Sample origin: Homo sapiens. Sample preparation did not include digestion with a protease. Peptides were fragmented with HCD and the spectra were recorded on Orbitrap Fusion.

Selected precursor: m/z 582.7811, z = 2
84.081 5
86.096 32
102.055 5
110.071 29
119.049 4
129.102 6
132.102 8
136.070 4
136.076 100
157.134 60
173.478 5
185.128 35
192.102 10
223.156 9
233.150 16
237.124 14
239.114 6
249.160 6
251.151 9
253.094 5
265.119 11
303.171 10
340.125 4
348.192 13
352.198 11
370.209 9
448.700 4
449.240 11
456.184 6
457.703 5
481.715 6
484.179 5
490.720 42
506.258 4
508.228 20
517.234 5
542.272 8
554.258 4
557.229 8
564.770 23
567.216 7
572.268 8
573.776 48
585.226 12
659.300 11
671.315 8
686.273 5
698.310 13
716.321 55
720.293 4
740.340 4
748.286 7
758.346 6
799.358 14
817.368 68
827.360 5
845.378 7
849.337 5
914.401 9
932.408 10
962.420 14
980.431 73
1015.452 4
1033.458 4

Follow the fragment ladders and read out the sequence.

Precursor m/z = 582.7811, charge = 2+, neutral mass = 1163.548 Da.

y series, reading in from the C-terminus, initial value water plus a proton (19.018):
y1 132.102: +113.084 = L/I
y2 233.150: +101.048 = T
y3 370.209: +137.059 = H
y5 572.268: +202.059 = a mass that would fit A + M, or C + V, or D + S
y6 659.300: +87.032 = S
y7 716.321: +57.021 = G
y8 817.368: +101.047 = T
y9 980.431: +163.063 = Y
Gap between the last y ion and the whole peptide (MH+): 184.12 = a mass that would fit A + L/I

b ions in order from the N-terminus, measured from a proton (1.007):
b2 185.128: +184.121 = a mass that would fit A + L/I
b3 348.192: +163.064 = Y
b4 449.240: +101.048 = T
b5 506.258: +57.018 = G
b(n) 932.408: +426.150 = residues not identified by this step
b(n) 1033.458: +101.050 = T
From the end of the b ladder to the whole peptide (MH+, less water): 113.09 = L/I

Sequence with mass gaps: (184.121 Da)YTGS(202.059 Da)HTL. Each L may be isoleucine.

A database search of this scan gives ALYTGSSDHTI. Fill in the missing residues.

AL weighs 184.121, for the gap of 184.121.
SD weighs 202.059, for the gap of 202.059.
Whole peptide: calculated 1163.546 Da, measured 1163.548.

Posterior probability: 99%
Peak annotations:
m/z 86.096: immonium L/I
m/z 110.071: immonium H
m/z 132.102: y1
m/z 136.076: immonium Y
m/z 157.134: a2
m/z 185.128: b2
m/z 233.150: y2
m/z 237.124: internal YT-CO
m/z 239.114: internal HT
m/z 253.094: internal DH
m/z 265.119: internal YT
m/z 340.125: internal SDH
m/z 348.192: b3
m/z 352.198: y3-H2O
m/z 370.209: y3
m/z 449.240: b4
m/z 457.703: b9-H2O++
m/z 481.715: y9-H2O++
m/z 490.720: y9++
m/z 506.258: b5
m/z 508.228: b10-H2O++
m/z 517.234: b10++
m/z 554.258: y5-H2O
m/z 572.268: y5
m/z 573.776: precursor-H2O++
m/z 659.300: y6
m/z 698.310: y7-H2O
m/z 716.321: y7
m/z 799.358: y8-H2O
m/z 817.368: y8
m/z 914.401: b9-H2O
m/z 932.408: b9
m/z 962.420: y9-H2O
m/z 980.431: y9
m/z 1015.452: b10-H2O
m/z 1033.458: b10